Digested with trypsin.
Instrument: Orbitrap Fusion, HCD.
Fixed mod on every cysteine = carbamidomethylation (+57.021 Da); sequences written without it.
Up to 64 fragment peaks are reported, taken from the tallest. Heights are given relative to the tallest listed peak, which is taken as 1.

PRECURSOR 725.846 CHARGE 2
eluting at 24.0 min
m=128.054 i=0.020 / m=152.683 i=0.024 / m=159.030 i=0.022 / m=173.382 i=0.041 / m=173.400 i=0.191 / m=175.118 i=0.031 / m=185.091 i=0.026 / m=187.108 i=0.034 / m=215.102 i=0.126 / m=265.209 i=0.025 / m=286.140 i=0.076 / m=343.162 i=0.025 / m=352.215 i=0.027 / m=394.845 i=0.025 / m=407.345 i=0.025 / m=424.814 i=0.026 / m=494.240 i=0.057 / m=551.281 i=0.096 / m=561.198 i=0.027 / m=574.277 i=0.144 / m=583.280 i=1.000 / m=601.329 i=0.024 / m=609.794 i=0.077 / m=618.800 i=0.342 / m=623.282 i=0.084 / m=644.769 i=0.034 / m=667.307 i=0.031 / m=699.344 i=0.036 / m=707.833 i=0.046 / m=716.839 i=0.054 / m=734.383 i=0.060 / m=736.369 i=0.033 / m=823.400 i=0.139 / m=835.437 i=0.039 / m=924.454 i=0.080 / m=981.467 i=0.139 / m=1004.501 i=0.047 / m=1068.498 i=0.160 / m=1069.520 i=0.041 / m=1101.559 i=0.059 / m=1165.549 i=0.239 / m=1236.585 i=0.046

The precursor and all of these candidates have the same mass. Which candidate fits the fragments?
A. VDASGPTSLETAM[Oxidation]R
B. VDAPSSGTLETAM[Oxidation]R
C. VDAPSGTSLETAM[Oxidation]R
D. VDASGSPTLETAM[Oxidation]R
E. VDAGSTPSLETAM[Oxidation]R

Candidate C. Count the b and y ions that match: 12 for A, 12 for B, 14 for C, 10 for D and 12 for E.

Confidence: confident, 99%
Identified fragments:
175.118  y1
185.091  internal PS
187.108  a2
215.102  b2
286.140  b3
343.162  internal PSGT
494.240  y4
551.281  y11-CH4SO^2
574.277  y11-H2O^2
583.280  y11^2
609.794  y12-H2O^2
618.800  y12^2
623.282  y5
667.307  y13-H2O^2
716.839  p-H2O^2
736.369  y6
823.400  y7
924.454  y8
981.467  y9
1004.501  y10-CH4SO
1068.498  y10
1101.559  y11-CH4SO
1165.549  y11
1236.585  y12